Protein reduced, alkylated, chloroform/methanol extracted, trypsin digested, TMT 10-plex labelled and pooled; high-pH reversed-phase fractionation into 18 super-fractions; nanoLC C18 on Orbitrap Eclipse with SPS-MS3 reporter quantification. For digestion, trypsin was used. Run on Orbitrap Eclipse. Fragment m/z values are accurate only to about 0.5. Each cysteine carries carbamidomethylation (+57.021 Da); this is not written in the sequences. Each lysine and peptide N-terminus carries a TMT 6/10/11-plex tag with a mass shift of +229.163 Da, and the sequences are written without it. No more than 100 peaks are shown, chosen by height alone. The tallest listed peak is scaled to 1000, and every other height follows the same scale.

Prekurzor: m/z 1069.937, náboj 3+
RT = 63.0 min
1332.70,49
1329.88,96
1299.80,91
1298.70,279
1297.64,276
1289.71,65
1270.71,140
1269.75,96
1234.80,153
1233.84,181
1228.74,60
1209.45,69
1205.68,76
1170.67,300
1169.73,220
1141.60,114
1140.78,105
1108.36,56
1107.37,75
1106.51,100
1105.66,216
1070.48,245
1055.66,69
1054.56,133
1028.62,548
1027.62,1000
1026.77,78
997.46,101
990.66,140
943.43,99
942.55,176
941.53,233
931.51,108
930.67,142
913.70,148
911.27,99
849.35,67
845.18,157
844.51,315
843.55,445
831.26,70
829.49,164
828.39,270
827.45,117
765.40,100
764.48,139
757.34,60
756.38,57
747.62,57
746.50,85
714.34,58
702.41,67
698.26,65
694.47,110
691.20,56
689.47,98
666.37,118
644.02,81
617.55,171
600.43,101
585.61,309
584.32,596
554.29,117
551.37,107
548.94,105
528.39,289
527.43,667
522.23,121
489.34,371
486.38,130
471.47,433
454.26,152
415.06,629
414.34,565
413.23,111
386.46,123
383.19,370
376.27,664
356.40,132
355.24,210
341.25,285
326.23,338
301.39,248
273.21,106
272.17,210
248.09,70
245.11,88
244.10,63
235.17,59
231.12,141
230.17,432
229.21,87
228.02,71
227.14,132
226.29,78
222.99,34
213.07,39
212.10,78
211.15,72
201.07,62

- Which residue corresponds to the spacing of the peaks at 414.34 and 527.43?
  The step is 113.09; leucine or isoleucine (L/I) has residue mass 113.08 and matches it.

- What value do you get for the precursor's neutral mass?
  That works out to 3206.789 Da: (m/z − 1.00728) × 3.

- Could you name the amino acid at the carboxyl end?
  Lysine [K].

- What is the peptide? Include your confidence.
  1. AILGPM(+15.99)LLDQPLDGVTTSLPSPEQLK, very strong

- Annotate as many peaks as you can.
  y1+ +K = 376.27; y2+ +L = 489.34; y3+ +Q = 617.55; y4+ +E = 746.50; y5+ +P = 843.55; y6+ +S = 930.67; y7+ +P = 1027.62; y8+ +L = 1140.78; b2+ +AI = 414.34; b3+ +L = 527.43; b4+ +G = 584.32; b6+ +PM(+15.99) = 828.39; b7+ +L = 941.53; b8+ +L = 1054.56; b9+ +D = 1169.73; b10+ +Q = 1297.64; y3-NH3+ = 600.43; a10+ = 1269.75; b7++ or y2-H2O+ = 471.47; b3+ isotope = 528.39; b6+ isotope = 829.49; y6+ isotope = 931.51; b7+ isotope = 942.55; y7+ isotope = 1028.62; b8+ isotope = 1055.66; b10+ isotope = 1298.70